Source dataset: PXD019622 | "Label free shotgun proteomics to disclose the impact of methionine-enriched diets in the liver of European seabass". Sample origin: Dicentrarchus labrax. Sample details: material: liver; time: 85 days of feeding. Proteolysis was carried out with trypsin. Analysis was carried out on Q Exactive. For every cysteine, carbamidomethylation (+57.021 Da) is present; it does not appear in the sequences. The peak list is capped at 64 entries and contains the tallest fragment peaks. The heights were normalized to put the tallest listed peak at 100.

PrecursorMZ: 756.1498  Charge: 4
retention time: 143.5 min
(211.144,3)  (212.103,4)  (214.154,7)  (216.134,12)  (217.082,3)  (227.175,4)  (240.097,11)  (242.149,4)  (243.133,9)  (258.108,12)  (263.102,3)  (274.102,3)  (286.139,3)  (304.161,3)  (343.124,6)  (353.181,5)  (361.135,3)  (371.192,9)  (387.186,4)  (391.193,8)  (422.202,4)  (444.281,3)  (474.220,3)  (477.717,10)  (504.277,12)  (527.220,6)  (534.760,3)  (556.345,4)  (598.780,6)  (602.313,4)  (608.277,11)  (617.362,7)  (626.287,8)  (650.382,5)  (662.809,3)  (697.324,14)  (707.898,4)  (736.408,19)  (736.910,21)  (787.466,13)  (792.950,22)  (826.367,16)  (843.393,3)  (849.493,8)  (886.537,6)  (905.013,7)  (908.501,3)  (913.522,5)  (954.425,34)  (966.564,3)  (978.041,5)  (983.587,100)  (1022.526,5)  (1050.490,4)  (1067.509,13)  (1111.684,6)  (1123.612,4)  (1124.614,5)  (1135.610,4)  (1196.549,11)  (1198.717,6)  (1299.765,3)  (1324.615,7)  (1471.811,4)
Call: NSTHSVAEQLEQILGDTSKPVGLLLSER
Match confidence: secure
Modified residues: none; Elemental formula: C129H217N37O46; Error: -2.6 ppm; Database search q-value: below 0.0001; Observed mass: 3020.570 Da; Order not shown by the fragments: N1-S5, G22-L23, E27-R28
Explained peaks:
(211.144,3)[unknown]  (212.103,4)[unknown]  (214.154,7)[int. QL-CO]  (216.134,12)[int. SK]  (217.082,3)[int. DT]  (227.175,4)[int. IL]  (240.097,11)[int. EQ-H2O]  (242.149,4)[int. QL]  (243.133,9)[int. LE]  (258.108,12)[int. EQ]  (263.102,3)[unknown]  (274.102,3)[int. GDT]  (286.139,3)[int. LGD]  (304.161,3)[y2+]  (343.124,6)[unknown]  (353.181,5)[int. EQL-H2O]  (361.135,3)[int. GDTS]  (371.192,9)[int. EQL]  (387.186,4)[int. SVAE]  (391.193,8)[y3+]  (422.202,4)[unknown]  (444.281,3)[unknown]  (474.220,3)[unknown]  (477.717,10)[b9++]  (504.277,12)[y4+]  (527.220,6)[b5+]  (534.760,3)[unknown]  (556.345,4)[y10++]  (598.780,6)[b11++]  (602.313,4)[unknown]  (608.277,11)[b6-H2O+]  (617.362,7)[y5+]  (626.287,8)[b6+]  (650.382,5)[y12++]  (662.809,3)[b12++]  (697.324,14)[b7+]  (707.898,4)[y13++]  (736.408,19)[y14++]  (736.910,21)[y14++ 13C]  (787.466,13)[y7+]  (792.950,22)[y15++]  (826.367,16)[b8+]  (843.393,3)[unknown]  (849.493,8)[y16++]  (886.537,6)[y8+]  (905.013,7)[y17-NH3++]  (908.501,3)[unknown]  (913.522,5)[y17++]  (954.425,34)[b9+]  (966.564,3)[y9-NH3+]  (978.041,5)[y18++]  (983.587,100)[y9+]  (1022.526,5)[unknown]  (1050.490,4)[b10-NH3+]  (1067.509,13)[b10+]  (1111.684,6)[y10+]  (1123.612,4)[unknown]  (1124.614,5)[unknown]  (1135.610,4)[unknown]  (1196.549,11)[b11+]  (1198.717,6)[y11+]  (1299.765,3)[y12+]  (1324.615,7)[b12+]  (1471.811,4)[y14+]